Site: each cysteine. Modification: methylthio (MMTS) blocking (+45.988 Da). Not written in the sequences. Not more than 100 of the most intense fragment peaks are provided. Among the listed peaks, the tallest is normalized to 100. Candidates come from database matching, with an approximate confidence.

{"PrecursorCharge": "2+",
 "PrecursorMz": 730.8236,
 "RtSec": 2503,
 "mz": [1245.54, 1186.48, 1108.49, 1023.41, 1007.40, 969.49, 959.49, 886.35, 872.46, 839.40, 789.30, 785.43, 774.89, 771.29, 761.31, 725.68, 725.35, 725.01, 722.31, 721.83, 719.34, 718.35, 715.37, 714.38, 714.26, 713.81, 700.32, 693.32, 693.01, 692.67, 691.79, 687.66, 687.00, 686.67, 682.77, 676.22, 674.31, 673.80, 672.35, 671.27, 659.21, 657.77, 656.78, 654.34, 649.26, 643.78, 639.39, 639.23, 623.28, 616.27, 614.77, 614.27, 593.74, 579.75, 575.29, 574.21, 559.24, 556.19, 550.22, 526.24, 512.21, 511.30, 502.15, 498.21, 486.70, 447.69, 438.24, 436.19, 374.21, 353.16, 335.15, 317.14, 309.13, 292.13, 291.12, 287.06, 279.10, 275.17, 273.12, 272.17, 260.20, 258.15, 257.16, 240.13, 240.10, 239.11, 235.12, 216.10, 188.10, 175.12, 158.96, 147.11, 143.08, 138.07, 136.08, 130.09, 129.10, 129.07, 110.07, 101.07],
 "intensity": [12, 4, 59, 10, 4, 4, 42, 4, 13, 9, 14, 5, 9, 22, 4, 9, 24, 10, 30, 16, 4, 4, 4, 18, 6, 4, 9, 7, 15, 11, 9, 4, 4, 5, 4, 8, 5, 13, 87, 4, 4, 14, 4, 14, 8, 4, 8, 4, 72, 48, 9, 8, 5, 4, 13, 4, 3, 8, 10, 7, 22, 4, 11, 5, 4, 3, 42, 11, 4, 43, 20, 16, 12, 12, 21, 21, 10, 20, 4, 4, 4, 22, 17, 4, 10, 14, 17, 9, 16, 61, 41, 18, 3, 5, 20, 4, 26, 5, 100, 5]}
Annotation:
- 147.11: y(1) +K
- 275.17: y(2) +Q
- 438.24: y(3) +Y
- 575.29: y(4) +H
- 672.35: y(5) +P
- 785.43: y(6) +L
- 872.46: y(7) +S
- 959.49: y(8) +S
- 1108.49: y(9) +C
- 1245.54: y(10) +H
- 623.28: y(10)++
- 673.80: y(11)++ +T
- 216.10: b(2) +NT
- 353.16: b(3) +H
- 502.15: b(4) +C
- 676.22: b(6) +SS
- 789.30: b(7) +L
- 886.35: b(8) +P
- 1023.41: b(9) +H
- 512.21: b(9)++
- 1186.48: b(10) +Y
- 593.74: b(10)++
- 657.77: b(11)++ +Q
- 129.10: y(1)-H2O
- 130.09: y(1)-NH3
- 257.16: y(2)-H2O
- 258.15: y(2)-NH3
- 614.27: y(10)-H2O++
- 614.77: y(10)-NH3++
- 335.15: b(3)-H2O
- 771.29: b(7)-H2O
- 649.26: b(11)-NH3++
- 188.10: a(2)
- 722.31: precursor-NH3++
- 235.12: int. PH
- 239.11: int. TH
- 287.06: int. HC
- 292.13: int. YQ
- 526.24: int. PHYQ
- 101.07: imm Q
- 110.07: imm H
- 136.08: imm Y
Top hit: NTHCSSLPHYQK, probability 99%
Modifications: only the fixed ones; Chemical formula: C61H93N19O19S2; Calculated monoisotopic mass: 1459.6337 Da; Bond coverage: 11 of 11; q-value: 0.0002; Species: Homo sapiens; Precursor neutral mass: 1459.633 Da; Residues the ladder does not order: none

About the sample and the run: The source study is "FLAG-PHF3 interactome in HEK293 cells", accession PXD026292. In terms of species, the sample is from Homo sapiens. The study identifies PHF3 as a reader of the phosphorylated RNA polymerase II C-terminal domain and a regulator of transcription and mRNA stability. This dataset maps the PHF3 interactome: FLAG-tagged PHF3 was transiently expressed in HEK293T cells and immunoprecipitated with anti-FLAG beads, with empty-vector immunoprecipitations as controls, across several independent experiments. Recorded for this sample: strain: HEK293T; material: cells (anti-FLAG immunoprecipitate); time: 48 h after transfection. Digestion enzyme: trypsin. The instrument was Q Exactive, and the fragmentation method was HCD.